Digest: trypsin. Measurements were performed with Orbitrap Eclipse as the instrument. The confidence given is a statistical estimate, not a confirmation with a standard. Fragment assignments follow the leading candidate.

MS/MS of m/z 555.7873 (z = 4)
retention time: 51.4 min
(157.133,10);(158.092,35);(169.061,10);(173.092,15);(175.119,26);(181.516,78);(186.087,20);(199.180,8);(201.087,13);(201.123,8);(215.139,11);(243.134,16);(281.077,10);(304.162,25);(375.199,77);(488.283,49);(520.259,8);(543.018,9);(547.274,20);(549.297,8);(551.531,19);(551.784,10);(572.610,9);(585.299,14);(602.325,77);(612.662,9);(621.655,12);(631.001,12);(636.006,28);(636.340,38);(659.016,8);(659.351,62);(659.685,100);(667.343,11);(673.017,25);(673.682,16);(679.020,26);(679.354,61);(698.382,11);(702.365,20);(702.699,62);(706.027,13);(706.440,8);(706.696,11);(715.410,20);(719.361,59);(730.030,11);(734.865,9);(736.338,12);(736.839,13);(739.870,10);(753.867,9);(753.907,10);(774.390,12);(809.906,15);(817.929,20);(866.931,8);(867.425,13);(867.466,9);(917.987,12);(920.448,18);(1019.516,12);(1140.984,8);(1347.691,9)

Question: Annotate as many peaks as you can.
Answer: a2 158.09; b2-NH3 169.06; y1 175.12; b2 186.09; y2 304.16; y3 375.20; y4 488.28; prec-NH3++++ 551.53; prec-NH3++++ M+1 551.78; y5-NH3 585.30; y5 602.33; y16+++ 636.01; y16+++ M+1 636.34; y17+++ 679.02; y17+++ M+1 679.35; y6-NH3 698.38; y18+++ 702.70; y6 715.41; b14++ 809.91; y13++ 817.93; b15++ 866.93; b15++ M+1 867.43; y14++ 867.47; y15++ 917.99

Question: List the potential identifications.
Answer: NAEATVEKDRDYILNLAER (99%)